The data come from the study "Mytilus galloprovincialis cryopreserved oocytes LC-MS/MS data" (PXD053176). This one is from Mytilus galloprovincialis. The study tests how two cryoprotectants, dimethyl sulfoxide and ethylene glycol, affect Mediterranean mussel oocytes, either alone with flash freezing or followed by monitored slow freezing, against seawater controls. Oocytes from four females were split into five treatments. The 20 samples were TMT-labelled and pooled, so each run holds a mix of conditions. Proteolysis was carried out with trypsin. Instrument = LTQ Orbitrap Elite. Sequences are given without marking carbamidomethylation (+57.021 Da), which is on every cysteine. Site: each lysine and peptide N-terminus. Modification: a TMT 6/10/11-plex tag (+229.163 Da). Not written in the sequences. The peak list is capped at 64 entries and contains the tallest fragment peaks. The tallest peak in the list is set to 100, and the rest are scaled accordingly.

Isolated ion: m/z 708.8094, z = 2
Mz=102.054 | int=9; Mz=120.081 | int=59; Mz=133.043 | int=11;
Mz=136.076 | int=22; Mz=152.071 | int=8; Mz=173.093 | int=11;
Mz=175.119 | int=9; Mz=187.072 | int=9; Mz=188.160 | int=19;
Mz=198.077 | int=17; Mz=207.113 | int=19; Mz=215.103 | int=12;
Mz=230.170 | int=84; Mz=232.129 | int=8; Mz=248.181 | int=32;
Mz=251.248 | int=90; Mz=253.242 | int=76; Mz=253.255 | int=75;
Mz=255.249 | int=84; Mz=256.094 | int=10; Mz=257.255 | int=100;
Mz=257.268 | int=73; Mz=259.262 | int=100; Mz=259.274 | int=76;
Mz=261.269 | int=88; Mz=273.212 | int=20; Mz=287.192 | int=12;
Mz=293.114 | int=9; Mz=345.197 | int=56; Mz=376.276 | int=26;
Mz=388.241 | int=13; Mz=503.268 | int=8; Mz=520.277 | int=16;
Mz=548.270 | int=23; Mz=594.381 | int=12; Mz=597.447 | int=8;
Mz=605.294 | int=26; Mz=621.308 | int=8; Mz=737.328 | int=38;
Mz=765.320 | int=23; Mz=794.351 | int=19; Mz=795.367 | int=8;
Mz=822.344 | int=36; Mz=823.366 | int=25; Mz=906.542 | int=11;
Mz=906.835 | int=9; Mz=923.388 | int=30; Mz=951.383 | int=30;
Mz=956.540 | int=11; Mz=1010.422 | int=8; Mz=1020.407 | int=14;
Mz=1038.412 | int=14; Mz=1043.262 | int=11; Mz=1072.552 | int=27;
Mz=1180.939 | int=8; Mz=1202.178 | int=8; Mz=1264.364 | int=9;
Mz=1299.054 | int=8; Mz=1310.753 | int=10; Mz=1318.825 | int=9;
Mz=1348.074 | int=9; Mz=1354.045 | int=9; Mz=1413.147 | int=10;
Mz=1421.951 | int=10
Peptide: GTCGCGESFNV
Reliability: very strong, 99%
Modified residues: only the fixed ones
Chemical formula: C54[13C]4H90N15[15N]O21S2
Monoisotopic mass: 1415.6012 Da
Precursor error: +2.1 ppm
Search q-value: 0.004
Taxon: Mytilus galloprovincialis
Measured neutral mass: 1415.604 Da
Residues whose order the peaks leave open: N10-V11
Annotation:
immonium E 102.054
immonium F 120.081
immonium C(cam) 133.043
y2-NH3 215.103
tag ion 230.170
y2 232.129
b1 287.192
b2 388.241
a3 520.277
b3 548.270
b4 605.294
a5 737.328
b5 765.320
a6 794.351
b6 822.344
a7 923.388
b7 951.383
a8 1010.422
b8-H2O 1020.407
b8 1038.412